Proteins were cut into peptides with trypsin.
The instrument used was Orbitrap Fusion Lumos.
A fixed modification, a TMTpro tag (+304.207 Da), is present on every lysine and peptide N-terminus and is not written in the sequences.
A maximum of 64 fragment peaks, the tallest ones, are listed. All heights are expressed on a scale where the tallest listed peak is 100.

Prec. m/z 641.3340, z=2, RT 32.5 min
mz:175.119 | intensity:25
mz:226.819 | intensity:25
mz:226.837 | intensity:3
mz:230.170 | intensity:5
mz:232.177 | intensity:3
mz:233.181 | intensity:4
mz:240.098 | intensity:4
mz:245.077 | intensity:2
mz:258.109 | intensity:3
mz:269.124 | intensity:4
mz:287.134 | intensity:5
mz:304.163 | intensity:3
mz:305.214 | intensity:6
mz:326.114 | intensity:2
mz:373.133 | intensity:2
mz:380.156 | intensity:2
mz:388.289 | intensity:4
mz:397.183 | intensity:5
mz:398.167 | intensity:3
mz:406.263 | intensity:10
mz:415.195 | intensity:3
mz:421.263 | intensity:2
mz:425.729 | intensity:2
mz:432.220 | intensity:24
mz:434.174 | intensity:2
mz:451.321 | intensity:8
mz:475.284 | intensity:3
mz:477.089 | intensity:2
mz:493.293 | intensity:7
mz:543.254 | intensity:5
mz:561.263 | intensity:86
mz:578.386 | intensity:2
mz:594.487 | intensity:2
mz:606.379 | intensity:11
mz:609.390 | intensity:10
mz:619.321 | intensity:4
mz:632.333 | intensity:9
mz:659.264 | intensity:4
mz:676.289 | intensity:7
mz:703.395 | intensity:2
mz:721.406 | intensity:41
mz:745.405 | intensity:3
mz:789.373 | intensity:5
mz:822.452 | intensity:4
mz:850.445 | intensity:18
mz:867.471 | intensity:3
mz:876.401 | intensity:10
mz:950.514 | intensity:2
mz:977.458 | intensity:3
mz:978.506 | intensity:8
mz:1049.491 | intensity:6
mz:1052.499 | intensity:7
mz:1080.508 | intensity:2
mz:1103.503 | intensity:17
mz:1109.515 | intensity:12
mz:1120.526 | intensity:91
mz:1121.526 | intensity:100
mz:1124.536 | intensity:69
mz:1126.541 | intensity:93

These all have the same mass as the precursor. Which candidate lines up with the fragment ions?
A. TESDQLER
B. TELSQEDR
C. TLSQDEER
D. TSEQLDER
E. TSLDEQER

E.

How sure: confident
Matched peaks: 561.263 y4; 721.406 b4; 175.119 y1; 432.220 y3; 850.445 b5; 606.379 b3; 406.263 b1; 876.401 y7; 632.333 parent-H2O 2+; 978.506 b6; 493.293 b2; 676.289 y5; 305.214 tag ion; 543.254 y4-H2O; 789.373 y6; 287.134 y2-NH3; 659.264 y5-NH3; 822.452 a5; 304.163 y2; 475.284 b2-H2O; 415.195 y3-NH3; 950.514 a6; 373.133 internal DEQ; 703.395 b4-H2O; 578.386 a3